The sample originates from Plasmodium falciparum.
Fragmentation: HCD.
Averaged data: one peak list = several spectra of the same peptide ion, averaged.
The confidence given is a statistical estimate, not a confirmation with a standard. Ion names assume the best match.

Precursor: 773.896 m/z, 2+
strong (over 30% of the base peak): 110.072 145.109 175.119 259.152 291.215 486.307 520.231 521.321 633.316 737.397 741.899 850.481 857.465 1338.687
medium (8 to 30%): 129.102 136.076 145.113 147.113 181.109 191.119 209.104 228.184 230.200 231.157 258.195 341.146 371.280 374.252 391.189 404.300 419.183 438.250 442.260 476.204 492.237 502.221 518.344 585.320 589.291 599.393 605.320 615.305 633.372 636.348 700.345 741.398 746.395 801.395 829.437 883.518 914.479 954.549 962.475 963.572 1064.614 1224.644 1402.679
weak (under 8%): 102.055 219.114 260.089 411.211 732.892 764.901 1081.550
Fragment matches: 145.109 = intact tag, 231.157 = a1, 259.152 = b1, 291.215 = y1, 374.252 = y2-CH4SO, 391.189 = a2, 419.183 = b2, 438.250 = y2, 492.237 = a3, 502.221 = b3-H2O, 520.231 = b3, 521.321 = y3-CH4SO, 585.320 = y3, 605.320 = a4, 615.305 = b4-H2O, 633.316 = b4, 636.348 = y4-CH4SO, 700.345 = y4, 737.397 = y5-CH4SO, 741.899 = p-CH4SO++, 746.395 = b5, 801.395 = y5, 829.437 = b6-H2O, 850.481 = y6-CH4SO, 914.479 = y6, 962.475 = b7, 963.572 = y7-CH4SO, 1064.614 = y8-CH4SO, 1224.644 = y9-CH4SO
ID: [+144.1021]-NC[+57.0215]TLLTDFM[+15.9949]K[+144.1021]
Chance of being right: 0.99
Molecular formula: C61[13C]6H111N15[15N]2O20S2 | Calculated mass: 1545.7775 Da | Share of listed intensity explained: 57% | Protein's organism: Plasmodium falciparum | Residues the ladder does not order: none